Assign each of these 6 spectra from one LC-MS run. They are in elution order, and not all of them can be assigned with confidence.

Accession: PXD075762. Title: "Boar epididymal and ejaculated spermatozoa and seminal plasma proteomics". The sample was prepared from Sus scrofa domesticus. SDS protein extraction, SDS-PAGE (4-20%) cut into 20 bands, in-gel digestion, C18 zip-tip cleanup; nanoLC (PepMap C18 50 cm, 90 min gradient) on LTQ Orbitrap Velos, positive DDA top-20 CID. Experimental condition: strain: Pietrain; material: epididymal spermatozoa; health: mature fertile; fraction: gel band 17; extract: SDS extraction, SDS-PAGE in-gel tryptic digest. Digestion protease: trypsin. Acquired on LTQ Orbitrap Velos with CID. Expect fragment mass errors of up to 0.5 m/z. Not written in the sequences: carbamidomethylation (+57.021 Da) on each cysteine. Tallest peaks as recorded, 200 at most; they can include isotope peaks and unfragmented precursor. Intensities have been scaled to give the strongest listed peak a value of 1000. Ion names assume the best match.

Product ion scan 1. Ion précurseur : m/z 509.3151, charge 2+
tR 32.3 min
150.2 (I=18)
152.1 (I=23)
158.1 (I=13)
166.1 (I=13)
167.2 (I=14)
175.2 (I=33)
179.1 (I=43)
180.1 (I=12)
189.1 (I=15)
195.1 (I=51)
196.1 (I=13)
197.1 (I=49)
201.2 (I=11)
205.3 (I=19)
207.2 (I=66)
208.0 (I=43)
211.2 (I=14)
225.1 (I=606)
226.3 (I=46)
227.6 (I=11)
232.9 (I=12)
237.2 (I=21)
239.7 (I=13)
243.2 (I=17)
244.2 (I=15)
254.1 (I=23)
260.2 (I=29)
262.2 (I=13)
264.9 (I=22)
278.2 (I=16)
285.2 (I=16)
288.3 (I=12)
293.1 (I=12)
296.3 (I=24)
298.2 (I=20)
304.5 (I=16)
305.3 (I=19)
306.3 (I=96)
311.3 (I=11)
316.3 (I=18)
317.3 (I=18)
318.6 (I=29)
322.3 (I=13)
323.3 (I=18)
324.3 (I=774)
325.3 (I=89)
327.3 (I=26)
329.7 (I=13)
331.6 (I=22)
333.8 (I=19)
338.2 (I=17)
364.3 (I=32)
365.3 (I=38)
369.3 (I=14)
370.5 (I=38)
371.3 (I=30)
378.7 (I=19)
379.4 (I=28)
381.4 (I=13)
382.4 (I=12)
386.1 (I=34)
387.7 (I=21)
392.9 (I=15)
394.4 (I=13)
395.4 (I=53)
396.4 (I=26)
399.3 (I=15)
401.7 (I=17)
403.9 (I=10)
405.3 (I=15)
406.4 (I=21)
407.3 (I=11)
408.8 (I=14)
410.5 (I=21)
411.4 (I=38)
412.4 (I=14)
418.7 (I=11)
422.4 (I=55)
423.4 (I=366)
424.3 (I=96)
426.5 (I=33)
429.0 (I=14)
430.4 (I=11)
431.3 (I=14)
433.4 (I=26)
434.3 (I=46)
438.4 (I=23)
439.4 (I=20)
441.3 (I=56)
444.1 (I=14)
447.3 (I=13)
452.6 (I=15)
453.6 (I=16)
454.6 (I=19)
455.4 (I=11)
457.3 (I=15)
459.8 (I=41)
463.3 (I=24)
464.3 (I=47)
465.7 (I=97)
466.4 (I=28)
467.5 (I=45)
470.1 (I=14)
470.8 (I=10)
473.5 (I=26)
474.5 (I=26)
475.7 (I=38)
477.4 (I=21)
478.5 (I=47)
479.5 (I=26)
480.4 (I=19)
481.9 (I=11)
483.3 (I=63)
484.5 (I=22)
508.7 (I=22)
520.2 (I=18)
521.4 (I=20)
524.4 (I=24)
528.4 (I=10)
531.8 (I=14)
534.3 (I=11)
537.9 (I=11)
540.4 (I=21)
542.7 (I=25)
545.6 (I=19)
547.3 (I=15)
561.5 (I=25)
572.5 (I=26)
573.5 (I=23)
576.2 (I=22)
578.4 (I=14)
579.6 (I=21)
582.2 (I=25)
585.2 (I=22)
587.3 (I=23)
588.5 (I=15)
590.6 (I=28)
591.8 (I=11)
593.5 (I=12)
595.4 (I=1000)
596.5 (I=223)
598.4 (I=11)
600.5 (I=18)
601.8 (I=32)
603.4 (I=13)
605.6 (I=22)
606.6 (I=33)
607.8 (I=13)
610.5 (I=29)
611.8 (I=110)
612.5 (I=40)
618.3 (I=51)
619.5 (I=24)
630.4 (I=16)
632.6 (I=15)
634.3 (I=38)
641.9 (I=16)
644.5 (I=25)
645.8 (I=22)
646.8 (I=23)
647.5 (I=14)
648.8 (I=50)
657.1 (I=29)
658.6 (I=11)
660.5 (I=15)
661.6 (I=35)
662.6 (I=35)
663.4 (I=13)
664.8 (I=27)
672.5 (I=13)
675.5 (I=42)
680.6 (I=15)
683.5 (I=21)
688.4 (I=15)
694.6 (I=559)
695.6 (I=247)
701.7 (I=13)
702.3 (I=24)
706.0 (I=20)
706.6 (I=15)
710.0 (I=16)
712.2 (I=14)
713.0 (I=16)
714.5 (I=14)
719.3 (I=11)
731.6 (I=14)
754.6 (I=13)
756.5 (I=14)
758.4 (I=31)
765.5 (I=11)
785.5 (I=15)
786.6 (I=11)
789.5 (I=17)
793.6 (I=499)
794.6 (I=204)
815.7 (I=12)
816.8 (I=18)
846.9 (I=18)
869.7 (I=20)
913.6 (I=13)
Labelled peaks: 175.2 = y1 +R | 595.4 = y5 | 694.6 = y6 +V | 793.6 = y7 +V | 465.7 = y8²⁺ +H | 225.1 = b2 +SH | 324.3 = b3 +V | 423.4 = b4 +V | 207.2 = b2-H2O | 306.3 = b3-H2O | 296.3 = a3 | 424.3 = b4 13C | 596.5 = y5 13C | 695.6 = y6 13C | 794.6 = y7 13C
Candidates:
#1 SHVVPPILR | 98%
Residues whose order the peaks leave open: P5-L8

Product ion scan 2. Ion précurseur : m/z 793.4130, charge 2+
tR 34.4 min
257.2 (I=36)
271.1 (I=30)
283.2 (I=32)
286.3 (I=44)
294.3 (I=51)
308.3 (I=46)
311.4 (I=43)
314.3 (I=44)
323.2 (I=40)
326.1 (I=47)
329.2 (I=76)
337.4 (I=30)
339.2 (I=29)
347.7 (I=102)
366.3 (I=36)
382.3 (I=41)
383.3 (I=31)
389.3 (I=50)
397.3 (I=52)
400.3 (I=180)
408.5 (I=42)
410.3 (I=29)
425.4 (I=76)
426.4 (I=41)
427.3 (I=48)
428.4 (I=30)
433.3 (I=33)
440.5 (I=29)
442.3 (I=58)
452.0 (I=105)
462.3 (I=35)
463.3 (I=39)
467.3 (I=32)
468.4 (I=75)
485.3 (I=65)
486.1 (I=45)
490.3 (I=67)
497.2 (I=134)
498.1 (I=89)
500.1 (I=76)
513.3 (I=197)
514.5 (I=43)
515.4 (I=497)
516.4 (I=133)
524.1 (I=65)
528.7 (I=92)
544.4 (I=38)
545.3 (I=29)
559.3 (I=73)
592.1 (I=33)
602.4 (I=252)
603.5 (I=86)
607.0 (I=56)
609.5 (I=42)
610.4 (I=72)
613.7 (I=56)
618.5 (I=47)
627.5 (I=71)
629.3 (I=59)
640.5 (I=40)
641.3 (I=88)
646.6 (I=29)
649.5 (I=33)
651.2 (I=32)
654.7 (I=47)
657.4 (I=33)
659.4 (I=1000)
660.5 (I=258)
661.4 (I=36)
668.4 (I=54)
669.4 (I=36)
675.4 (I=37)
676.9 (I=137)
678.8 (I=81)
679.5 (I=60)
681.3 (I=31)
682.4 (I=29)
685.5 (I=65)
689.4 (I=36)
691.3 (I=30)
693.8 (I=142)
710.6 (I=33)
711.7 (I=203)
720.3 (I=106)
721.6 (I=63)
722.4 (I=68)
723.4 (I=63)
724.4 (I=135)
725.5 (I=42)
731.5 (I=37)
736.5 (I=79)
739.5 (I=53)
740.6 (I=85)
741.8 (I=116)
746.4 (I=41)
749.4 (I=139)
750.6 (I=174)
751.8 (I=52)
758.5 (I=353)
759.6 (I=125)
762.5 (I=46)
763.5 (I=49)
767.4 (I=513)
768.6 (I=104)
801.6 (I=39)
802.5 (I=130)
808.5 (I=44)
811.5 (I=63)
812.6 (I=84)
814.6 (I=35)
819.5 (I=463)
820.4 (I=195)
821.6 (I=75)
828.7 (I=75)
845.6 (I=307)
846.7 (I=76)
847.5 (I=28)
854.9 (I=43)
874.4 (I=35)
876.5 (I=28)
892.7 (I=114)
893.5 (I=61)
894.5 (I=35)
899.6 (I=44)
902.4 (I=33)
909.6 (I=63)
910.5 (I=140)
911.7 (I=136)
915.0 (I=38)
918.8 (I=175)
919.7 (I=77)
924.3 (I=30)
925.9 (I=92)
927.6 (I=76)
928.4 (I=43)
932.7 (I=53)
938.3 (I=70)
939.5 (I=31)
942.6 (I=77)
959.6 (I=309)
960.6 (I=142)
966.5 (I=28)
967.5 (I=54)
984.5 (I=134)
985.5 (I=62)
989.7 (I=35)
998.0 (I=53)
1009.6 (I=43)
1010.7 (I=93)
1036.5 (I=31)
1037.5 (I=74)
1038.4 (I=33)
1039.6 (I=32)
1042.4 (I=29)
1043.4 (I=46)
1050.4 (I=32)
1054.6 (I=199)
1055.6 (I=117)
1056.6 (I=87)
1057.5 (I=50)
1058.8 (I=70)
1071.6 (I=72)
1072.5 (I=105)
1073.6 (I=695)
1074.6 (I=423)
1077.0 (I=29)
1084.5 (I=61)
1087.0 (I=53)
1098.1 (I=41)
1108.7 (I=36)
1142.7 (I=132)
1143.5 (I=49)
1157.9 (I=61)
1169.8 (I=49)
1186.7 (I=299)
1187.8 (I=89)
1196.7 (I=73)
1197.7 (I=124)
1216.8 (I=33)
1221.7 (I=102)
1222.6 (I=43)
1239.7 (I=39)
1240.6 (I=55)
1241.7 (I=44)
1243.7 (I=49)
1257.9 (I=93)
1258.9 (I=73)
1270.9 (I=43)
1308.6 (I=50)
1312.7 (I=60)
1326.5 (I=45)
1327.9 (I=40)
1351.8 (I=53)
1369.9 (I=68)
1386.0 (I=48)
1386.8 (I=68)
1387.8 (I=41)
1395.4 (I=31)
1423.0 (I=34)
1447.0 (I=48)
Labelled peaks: 515.4 = y5 | 602.4 = y6 +S | 659.4 = y7 +G | 758.5 = y8 +V | 845.6 = y9 +S | 959.6 = y10 +N | 1073.6 = y11 +N | 1186.7 = y12 +I | 1257.9 = y13 +A | 1386.8 = y14 +E | 400.3 = b4 | 513.3 = b5 +I | 627.5 = b6 +N | 927.6 = b9 +NSV | 984.5 = b10 +G | 1071.6 = b11 +S | 942.6 = y10-NH3 | 382.3 = b4-H2O | 610.4 = b6-NH3 | 724.4 = b7-NH3 | 910.5 = b9-NH3 | 966.5 = b10-H2O | 967.5 = b10-NH3 | 1054.6 = b11-NH3 | 1221.7 = b13-H2O | 485.3 = a5 | 516.4 = y5 13C | 603.5 = y6 13C | 660.5 = y7 13C | 725.5 = b7-NH3 13C | 759.6 = y8 13C | 846.7 = y9 13C | 960.6 = y10 13C | 985.5 = b10 13C | 1074.6 = y11 13C | 1187.8 = y12 13C | 1258.9 = y13 13C | 1387.8 = y14 13C
Candidates:
#1 AQEAINNSVGSPASIK | 99%
Residues whose order the peaks leave open: A1-Q2, P12-K16

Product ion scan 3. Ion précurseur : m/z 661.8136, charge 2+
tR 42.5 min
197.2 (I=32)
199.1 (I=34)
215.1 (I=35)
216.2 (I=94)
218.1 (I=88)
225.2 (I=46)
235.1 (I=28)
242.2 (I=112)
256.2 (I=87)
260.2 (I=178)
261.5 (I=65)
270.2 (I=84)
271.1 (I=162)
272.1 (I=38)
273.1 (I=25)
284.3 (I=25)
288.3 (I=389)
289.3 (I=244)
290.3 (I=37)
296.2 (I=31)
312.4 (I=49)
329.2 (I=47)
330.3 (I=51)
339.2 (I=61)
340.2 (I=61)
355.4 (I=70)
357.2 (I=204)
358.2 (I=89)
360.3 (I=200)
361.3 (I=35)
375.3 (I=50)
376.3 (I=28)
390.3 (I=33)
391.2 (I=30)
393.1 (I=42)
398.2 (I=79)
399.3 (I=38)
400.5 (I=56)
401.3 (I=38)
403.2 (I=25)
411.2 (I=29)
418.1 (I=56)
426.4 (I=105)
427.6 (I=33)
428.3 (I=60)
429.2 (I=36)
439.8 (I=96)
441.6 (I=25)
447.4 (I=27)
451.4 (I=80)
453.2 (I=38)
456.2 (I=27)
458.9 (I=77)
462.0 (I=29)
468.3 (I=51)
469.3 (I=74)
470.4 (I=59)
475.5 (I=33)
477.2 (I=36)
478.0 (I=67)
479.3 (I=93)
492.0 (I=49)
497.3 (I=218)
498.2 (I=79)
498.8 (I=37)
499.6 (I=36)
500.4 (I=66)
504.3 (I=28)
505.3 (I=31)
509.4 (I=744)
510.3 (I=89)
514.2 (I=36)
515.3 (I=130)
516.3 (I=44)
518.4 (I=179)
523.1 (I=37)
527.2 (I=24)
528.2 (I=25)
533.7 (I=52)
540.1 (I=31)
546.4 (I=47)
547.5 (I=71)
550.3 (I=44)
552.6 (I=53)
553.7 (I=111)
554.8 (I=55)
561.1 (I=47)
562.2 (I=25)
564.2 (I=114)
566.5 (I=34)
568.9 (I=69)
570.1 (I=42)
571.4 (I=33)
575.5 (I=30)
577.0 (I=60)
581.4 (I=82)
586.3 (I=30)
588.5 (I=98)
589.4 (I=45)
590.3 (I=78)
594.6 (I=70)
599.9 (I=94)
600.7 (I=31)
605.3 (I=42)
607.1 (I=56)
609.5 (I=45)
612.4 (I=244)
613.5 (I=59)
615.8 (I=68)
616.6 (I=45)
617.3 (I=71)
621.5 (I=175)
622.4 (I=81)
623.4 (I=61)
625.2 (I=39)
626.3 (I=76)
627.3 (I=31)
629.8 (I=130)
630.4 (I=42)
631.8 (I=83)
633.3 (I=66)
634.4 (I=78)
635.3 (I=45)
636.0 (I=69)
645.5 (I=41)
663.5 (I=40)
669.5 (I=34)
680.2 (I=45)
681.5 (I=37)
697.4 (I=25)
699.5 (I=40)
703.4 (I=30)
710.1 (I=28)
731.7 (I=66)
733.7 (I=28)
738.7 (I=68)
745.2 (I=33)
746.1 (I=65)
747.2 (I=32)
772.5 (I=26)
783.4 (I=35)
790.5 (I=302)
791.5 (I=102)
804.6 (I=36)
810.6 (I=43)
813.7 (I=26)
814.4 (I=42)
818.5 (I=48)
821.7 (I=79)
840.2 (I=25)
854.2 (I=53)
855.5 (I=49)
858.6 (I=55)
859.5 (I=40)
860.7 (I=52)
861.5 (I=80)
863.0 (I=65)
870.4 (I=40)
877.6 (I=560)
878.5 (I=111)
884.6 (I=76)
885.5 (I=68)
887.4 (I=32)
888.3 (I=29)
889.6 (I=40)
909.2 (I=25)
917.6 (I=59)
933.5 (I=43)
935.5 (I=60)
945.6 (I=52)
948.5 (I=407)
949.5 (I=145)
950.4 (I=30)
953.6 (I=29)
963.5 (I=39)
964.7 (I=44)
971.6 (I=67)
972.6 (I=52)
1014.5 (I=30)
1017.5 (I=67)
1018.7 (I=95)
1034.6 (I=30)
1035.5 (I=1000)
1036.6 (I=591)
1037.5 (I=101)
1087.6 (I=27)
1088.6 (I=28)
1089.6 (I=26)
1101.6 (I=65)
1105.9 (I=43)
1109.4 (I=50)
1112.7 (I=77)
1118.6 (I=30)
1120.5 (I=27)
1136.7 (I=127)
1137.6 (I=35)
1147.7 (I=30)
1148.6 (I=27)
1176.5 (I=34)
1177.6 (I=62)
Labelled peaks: 218.1 = y2 +AK | 289.3 = y3 +A | 360.3 = y4 +A | 546.4 = y5 +W | 790.5 = y7 +M[Oxidation]P | 877.6 = y8 +S | 948.5 = y9 +A | 1035.5 = y10 +S | 518.4 = y10²⁺ | 1136.7 = y11 +T | 288.3 = b2 +WT | 375.3 = b3 +S | 963.5 = b8 | 1034.6 = b9 +A | 509.4 = y10-H2O²⁺ | 270.2 = b2-H2O | 357.2 = b3-H2O | 428.3 = b4-H2O | 515.3 = b5-H2O | 260.2 = a2 | 361.3 = y4 13C | 516.3 = b5-H2O 13C | 791.5 = y7 13C | 878.5 = y8 13C | 949.5 = y9 13C | 1036.6 = y10 13C | 1137.6 = y11 13C
Candidates:
#1 WTSASM[Oxidation]PWAAAK | 99%
Residues whose order the peaks leave open: M6-P7, A11-K12

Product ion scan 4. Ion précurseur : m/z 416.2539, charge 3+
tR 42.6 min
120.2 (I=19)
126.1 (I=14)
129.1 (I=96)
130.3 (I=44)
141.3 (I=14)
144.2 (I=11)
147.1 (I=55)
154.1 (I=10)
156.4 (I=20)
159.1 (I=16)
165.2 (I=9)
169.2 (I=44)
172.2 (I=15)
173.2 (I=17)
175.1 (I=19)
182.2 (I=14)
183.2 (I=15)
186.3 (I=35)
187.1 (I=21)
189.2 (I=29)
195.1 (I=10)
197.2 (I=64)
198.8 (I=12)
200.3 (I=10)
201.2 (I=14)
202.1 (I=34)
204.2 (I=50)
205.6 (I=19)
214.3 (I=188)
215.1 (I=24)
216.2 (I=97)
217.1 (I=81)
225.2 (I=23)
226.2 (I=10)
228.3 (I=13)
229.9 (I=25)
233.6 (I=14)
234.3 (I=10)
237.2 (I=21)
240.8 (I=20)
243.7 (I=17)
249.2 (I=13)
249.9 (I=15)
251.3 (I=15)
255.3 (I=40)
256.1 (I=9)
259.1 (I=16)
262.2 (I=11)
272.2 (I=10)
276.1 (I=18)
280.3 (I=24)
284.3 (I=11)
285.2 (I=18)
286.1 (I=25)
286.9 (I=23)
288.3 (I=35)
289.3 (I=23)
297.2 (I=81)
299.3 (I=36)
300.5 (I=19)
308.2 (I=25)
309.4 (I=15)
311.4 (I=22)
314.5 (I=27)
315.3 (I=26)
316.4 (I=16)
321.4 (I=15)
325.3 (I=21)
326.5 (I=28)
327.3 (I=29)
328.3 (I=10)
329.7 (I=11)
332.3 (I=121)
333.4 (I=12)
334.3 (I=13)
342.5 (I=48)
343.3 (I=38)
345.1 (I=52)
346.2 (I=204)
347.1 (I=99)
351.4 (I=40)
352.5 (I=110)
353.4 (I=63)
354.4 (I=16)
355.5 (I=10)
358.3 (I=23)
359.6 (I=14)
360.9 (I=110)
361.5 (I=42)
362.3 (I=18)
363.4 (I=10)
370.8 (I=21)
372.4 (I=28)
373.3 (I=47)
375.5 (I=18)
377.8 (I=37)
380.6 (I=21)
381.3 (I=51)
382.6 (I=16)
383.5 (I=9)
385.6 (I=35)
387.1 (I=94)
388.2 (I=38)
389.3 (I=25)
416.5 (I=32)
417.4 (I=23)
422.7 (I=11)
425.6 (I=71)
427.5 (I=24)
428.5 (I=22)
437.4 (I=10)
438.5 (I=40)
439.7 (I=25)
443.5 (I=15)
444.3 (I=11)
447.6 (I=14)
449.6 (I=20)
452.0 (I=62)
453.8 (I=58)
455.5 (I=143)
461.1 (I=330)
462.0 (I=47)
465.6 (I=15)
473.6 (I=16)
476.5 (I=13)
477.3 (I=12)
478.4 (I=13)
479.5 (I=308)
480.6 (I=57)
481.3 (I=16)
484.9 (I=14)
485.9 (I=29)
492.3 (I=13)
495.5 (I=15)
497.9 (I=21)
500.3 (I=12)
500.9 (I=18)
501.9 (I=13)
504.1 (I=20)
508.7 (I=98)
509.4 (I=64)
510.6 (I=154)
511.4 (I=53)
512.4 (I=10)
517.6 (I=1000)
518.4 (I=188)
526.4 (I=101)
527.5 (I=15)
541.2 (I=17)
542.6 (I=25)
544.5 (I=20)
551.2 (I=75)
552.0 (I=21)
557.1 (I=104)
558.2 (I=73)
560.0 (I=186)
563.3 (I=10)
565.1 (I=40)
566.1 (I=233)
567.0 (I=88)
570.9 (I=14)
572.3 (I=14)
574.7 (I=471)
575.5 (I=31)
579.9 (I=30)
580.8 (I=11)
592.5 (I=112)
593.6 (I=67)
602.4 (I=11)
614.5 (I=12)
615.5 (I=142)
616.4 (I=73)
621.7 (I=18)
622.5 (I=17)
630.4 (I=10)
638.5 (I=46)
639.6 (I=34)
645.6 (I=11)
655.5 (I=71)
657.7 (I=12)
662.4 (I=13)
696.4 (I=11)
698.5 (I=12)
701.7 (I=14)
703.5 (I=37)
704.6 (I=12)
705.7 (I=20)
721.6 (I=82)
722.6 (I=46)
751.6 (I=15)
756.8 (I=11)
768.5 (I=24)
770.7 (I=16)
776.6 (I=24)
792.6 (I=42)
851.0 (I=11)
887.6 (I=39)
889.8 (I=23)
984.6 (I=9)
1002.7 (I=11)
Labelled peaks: nothing assigned
Candidates: no reliable match

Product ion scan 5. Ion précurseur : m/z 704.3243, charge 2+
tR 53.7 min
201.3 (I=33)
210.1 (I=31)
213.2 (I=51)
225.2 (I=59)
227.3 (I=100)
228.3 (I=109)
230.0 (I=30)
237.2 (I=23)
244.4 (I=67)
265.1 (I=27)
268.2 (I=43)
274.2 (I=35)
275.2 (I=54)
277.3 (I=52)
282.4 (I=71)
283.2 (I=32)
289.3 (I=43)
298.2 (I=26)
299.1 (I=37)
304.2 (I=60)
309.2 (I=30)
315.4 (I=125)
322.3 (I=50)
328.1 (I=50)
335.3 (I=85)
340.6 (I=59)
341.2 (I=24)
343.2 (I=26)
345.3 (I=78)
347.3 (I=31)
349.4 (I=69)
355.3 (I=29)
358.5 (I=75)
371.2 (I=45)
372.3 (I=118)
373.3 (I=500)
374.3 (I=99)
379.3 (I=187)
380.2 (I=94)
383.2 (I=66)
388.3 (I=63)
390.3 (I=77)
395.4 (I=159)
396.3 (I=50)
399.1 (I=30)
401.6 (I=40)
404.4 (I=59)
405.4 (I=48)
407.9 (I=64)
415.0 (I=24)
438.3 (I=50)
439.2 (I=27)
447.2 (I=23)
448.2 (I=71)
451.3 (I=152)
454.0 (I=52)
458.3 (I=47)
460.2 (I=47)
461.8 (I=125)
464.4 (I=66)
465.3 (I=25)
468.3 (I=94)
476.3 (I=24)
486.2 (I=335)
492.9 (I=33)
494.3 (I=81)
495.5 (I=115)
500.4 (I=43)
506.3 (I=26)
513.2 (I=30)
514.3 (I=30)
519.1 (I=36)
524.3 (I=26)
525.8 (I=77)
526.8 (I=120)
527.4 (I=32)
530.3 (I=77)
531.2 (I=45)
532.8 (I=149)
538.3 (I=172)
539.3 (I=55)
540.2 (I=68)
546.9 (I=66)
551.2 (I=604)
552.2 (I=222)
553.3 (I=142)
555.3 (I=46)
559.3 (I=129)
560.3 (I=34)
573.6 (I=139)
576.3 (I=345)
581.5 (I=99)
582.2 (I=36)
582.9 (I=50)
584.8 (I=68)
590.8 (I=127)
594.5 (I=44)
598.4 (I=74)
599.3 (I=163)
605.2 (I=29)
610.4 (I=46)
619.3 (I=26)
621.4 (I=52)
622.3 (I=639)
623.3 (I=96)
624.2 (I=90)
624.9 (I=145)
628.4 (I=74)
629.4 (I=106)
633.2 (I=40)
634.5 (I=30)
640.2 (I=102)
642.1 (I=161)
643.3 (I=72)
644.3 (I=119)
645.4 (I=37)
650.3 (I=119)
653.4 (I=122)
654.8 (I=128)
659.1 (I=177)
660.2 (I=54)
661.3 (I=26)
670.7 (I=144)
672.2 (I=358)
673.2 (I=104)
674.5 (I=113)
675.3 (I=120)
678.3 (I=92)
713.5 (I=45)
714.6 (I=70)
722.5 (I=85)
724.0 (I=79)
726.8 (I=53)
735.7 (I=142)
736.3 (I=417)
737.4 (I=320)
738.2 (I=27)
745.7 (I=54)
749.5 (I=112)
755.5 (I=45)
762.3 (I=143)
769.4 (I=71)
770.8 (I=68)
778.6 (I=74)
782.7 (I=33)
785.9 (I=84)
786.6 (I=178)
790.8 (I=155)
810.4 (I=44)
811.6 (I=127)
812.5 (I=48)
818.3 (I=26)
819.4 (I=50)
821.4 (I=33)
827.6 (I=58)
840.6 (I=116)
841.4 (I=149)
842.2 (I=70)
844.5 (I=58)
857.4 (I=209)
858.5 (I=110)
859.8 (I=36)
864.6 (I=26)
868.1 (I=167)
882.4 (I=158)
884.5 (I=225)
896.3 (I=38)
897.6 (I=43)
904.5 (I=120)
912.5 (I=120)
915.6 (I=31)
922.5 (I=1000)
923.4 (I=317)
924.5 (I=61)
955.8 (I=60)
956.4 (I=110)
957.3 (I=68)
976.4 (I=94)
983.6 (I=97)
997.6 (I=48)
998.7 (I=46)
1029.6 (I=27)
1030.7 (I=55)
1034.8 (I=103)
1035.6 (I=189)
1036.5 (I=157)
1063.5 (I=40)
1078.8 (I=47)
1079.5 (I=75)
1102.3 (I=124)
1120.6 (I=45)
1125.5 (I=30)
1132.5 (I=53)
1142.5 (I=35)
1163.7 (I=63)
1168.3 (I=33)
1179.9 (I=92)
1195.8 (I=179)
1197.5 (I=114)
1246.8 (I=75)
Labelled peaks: 322.3 = y2 +M[Oxidation]R | 379.3 = y3 +G | 494.3 = y4 +D | 551.2 = y5 +G | 622.3 = y6 +A | 736.3 = y7 +N | 922.5 = y8 +W | 461.8 = y8²⁺ | 1035.6 = y9 +I | 213.2 = b2 +VL | 373.3 = b3 +C | 486.2 = b4 +I | 672.2 = b5 +W | 786.6 = b6 +N | 857.4 = b7 +A | 1029.6 = b9 +GD | 904.5 = y8-H2O | 355.3 = b3-H2O | 468.3 = b4-H2O | 345.3 = a3 | 374.3 = b3 13C | 552.2 = y5 13C | 623.3 = y6 13C | 673.2 = b5 13C | 858.5 = b7 13C | 923.4 = y8 13C | 1036.5 = y9 13C
Candidates:
#1 VLCIWNAGDGM[Oxidation]R | 90%
Residues whose order the peaks leave open: V1-L2, M11-R12

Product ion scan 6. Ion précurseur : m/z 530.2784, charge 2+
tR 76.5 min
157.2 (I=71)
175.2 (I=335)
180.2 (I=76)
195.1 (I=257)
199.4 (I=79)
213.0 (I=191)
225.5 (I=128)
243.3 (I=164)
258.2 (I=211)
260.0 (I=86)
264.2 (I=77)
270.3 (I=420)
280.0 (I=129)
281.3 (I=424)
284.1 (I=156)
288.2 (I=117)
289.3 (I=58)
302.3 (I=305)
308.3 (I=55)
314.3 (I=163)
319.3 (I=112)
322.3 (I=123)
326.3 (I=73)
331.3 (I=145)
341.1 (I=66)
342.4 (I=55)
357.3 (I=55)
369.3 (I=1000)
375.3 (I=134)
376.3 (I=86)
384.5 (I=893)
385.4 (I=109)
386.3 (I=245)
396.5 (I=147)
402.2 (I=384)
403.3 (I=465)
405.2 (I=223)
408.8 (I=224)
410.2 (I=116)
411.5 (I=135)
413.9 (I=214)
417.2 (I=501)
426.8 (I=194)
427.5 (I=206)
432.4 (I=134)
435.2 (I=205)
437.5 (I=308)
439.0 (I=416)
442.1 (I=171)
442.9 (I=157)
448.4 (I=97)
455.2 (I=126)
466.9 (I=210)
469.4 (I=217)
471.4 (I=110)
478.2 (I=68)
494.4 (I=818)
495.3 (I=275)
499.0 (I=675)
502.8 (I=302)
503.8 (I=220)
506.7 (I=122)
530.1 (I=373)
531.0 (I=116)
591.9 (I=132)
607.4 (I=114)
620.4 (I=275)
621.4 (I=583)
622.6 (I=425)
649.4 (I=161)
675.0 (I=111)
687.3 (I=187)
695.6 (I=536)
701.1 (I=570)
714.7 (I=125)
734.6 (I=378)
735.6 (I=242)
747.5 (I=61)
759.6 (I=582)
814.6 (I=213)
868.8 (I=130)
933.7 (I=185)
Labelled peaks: 175.2 = y1 +R | 621.4 = y5 | 734.6 = y6 +L | 213.0 = b2 +[Gln->pyro-Glu]-QT | 326.3 = b3 +L | 814.6 = b7 | 157.2 = y1-H2O | 341.1 = y3-H2O | 342.4 = y3-NH3 | 195.1 = b2-H2O | 308.3 = b3-H2O
Candidates:
#1 [Gln->pyro-Glu]-QTLLDM[Oxidation]IAR | 90%
Organism: Sus scrofa
Residues whose order the peaks leave open: Q1-T2, D5-I7